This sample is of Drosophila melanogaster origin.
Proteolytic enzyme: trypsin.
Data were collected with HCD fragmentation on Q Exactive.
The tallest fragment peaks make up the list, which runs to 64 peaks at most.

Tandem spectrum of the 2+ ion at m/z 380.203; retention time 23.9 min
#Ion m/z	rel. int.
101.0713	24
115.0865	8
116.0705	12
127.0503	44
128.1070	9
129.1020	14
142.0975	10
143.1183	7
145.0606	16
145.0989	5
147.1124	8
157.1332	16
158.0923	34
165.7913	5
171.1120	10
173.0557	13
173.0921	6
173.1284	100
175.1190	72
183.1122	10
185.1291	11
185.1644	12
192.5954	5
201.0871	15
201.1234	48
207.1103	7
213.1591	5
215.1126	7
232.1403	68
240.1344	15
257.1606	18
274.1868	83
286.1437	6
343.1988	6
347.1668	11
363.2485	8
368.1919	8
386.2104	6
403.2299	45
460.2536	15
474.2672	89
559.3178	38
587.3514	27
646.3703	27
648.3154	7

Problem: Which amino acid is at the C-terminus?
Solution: Arginine (R).

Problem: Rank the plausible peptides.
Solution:
#1 GDLAEVR: almost certain

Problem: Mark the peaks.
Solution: 474.2672 y4; 274.1868 y2; 175.1190 y1; 403.2299 y3; 158.0923 y1-NH3; 587.3514 y5; 257.1606 y2-NH3; 157.1332 int LA-CO; 145.0606 a2; 201.0871 int AE; 173.0557 b2; 185.1291 int LA; 173.0921 int AE-CO